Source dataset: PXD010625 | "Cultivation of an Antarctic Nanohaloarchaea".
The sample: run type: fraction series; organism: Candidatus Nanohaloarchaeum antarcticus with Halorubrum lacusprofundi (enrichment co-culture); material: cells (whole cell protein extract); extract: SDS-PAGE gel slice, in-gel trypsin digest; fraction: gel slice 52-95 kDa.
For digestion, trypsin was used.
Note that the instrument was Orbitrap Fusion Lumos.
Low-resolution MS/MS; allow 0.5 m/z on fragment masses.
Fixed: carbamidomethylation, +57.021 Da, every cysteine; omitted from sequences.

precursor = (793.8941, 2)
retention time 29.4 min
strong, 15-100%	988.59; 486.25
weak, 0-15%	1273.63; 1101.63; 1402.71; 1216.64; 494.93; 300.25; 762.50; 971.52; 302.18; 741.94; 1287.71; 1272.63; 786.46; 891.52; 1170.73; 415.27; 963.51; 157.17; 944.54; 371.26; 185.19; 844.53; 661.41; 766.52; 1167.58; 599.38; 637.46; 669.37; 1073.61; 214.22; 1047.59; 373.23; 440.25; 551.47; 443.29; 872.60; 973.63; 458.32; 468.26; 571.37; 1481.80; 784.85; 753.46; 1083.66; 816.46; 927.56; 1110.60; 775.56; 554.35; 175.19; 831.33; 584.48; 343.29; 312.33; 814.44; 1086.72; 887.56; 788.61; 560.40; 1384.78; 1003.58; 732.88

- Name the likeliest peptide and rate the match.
  AIDADIPETTTFHR
Conf.: secure, 99%

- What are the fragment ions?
  y1: 175.19
b2: 185.19
b3: 300.25
b4: 371.26
b5: 486.25
y8^2+: 494.93
y4: 560.40
b6: 599.38
y5: 661.41
y6: 762.50
y7: 891.52
y8-NH3: 971.52
y8: 988.59
y9: 1101.63
b11-H2O: 1110.60
y10: 1216.64
y11: 1287.71
y12: 1402.71